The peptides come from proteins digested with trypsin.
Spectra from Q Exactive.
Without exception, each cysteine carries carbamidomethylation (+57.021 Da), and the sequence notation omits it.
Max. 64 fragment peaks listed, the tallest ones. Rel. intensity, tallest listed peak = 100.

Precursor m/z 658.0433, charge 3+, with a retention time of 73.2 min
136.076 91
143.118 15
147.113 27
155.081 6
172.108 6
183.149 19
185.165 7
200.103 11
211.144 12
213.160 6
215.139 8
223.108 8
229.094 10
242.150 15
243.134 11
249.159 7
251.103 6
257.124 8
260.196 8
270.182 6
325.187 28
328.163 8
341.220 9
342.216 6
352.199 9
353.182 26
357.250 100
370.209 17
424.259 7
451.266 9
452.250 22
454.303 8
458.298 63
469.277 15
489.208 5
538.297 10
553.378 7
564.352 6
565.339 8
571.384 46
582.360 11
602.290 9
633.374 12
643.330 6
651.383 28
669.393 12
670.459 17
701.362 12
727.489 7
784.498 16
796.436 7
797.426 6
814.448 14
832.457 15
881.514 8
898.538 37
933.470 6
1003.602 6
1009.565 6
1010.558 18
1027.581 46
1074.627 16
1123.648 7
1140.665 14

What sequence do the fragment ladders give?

Precursor record: m/z 658.0433 | charge 3+ | neutral mass 1971.108 Da.

Stepping through the y ions from the C-terminus, beginning from water plus a proton (19.018):
y1 147.113: +128.095 = K
y2 260.196: +113.083 = L/I
y3 357.250: +97.054 = P
y4 458.298: +101.048 = T
y5 571.384: +113.086 = L/I
y7 784.498: +213.114 = perhaps G + R, or N + V (order unknown)
y8 898.538: +114.040 = N
y9 1027.581: +129.043 = E
y10 1140.665: +113.084 = L/I
What remains between the final y ion and the whole peptide (MH+)? 831.45 = residues left unassigned

Take a proton (1.007) as the start and read the b series from the N-terminus:
b2 200.103: +199.096 = perhaps A + Q (order unknown)
b3 257.124: +57.021 = G
b4 370.209: +113.085 = L/I
b5 469.277: +99.068 = V
b6 582.360: +113.083 = L/I
b7 669.393: +87.033 = S
b8 832.457: +163.064 = Y

Partial sequence: [199.096]GLVLSYLEN[213.114]LTPLK. Each L may be isoleucine.

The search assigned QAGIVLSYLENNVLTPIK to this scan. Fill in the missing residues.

Gap 199.096 -> QA (199.096)
Gap 213.114 -> NV (213.111)
Its calculated mass is 1971.104 Da, and the precursor gives 1971.108.

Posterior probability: 99%
Assignments: 357.250 (y3), 136.076 (Y immonium), 458.298 (y4), 1027.581 (y9), 571.384 (y5), 898.538 (y8), 651.383 (b7-H2O), 147.113 (y1), 353.182 (b4-NH3), 452.250 (b5-NH3), 183.149 (int(PI-CO)), 1010.558 (y9-NH3), 370.209 (b4), 784.498 (y7), 469.277 (b5), 832.457 (b8), 242.150 (int(AGI)), 814.448 (b8-H2O), 1140.665 (y10), 669.393 (b7), 211.144 (int(PI)), 200.103 (b2), 243.134 (int(LE)), 582.360 (b6), 229.094 (int(NN)), 451.266 (b5-H2O), 341.220 (int(AGIV)), 352.199 (b4-H2O), 881.514 (y8-NH3), 257.124 (b3), 260.196 (y2), 565.339 (b6-NH3), 223.108 (int(SY-CO)), 328.163 (int(NNV)), 215.139 (int(LT)), 185.165 (int(IV-CO)), 1123.648 (y10-NH3), 564.352 (b6-H2O), 1009.565 (y9-H2O), 172.108 (a2), 213.160 (int(IV)), 342.216 (a4), 251.103 (int(SY)), 270.182 (int(GIV))